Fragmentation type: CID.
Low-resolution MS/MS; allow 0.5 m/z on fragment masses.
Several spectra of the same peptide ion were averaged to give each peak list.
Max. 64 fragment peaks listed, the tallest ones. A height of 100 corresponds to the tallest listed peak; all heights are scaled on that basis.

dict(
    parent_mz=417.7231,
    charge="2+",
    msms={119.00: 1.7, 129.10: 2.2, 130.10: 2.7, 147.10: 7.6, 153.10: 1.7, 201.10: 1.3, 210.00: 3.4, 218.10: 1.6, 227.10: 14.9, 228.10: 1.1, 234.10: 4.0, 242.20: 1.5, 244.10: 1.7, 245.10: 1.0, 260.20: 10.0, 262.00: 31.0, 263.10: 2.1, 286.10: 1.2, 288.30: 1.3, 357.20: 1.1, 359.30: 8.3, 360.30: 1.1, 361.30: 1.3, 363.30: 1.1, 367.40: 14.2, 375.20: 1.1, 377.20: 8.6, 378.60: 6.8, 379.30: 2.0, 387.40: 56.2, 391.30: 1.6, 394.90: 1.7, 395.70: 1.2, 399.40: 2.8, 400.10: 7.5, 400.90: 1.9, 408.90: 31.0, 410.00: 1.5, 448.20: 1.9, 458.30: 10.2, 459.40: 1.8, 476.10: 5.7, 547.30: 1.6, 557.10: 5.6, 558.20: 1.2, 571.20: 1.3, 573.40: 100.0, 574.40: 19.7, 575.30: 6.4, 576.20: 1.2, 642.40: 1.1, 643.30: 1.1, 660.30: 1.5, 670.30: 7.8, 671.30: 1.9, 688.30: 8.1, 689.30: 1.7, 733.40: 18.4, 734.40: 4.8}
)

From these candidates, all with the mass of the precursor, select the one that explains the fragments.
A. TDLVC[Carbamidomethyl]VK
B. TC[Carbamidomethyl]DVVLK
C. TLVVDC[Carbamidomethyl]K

B (TC[Carbamidomethyl]DVVLK). The number of matched b and y ions is 4 for A, 12 for B and 4 for C.

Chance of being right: 0.99
Labelled peaks: y1 (147.10); y2 (260.20); y3 (359.30); y4 (458.30); y5 (573.40); y6 (733.40); y6²⁺ (367.40); b2 (262.00); b3 (377.20); b4 (476.10); b5 (575.30); b6 (688.30); y1-H2O (129.10); y1-NH3 (130.10); b5-H2O (557.10); b6-H2O (670.30); a2 (234.10); p-H2O²⁺ (408.90); y3 M+1 (360.30); y4 M+1 (459.40); b5-H2O M+1 (558.20); y5 M+1 (574.40); b5 M+1 (576.20); b6-H2O M+1 (671.30); b6 M+1 (689.30); y6 M+1 (734.40)